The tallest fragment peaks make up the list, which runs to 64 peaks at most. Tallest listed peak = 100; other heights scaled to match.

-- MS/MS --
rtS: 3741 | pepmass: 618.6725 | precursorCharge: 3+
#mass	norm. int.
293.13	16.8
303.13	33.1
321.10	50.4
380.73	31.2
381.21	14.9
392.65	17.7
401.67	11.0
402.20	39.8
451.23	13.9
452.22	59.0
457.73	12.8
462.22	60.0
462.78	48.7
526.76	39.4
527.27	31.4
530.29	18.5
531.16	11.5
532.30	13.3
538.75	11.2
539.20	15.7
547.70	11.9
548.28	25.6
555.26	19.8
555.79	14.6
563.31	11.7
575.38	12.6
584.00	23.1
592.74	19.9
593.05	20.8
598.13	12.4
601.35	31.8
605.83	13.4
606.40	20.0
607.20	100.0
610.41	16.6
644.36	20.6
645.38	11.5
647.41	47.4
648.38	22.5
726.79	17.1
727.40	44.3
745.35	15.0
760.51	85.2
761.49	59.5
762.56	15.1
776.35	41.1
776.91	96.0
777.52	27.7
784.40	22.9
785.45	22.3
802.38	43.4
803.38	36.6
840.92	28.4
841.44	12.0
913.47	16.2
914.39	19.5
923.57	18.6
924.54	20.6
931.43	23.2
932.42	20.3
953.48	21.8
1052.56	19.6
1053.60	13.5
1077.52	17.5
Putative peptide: [TMTpro]-ITQIYEGTNQVQR 0.99
Calculated mass: 1852.9968 Da | Intensity explained: 39% | Bonds covered: 10 of 12 | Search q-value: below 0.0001 | Neutral mass: 1852.996 Da | Order not fixed by the main ion series: I1-Q3
What each peak is: 776.91 (b11++), 760.51 (b4), 647.41 (b3), 802.38 (y7), 402.20 (y3), 526.76 (b6++), 303.13 (y2), 840.92 (b12++), 931.43 (y8), 784.40 (y7-H2O), 648.38 (b3 isotope), 644.36 (y5), 555.26 (b7++), 1052.56 (b6), 914.39 (y8-NH3), 923.57 (b5), 530.29 (y4), 726.79 (b10++), 745.35 (y6), 1053.60 (b6 isotope), 605.83 (b8++), 547.70 (y9++), 645.38 (y5 isotope), 401.67 (y7++)

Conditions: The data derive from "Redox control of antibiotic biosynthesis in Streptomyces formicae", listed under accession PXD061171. The sample was prepared from Streptomyces formicae. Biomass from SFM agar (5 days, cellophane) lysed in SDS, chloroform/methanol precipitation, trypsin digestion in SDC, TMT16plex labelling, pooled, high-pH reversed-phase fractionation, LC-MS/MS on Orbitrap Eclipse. Protease for the digest: trypsin. Acquisition: CID on Orbitrap Eclipse. Low-resolution MS/MS; allow 0.5 m/z on fragment masses.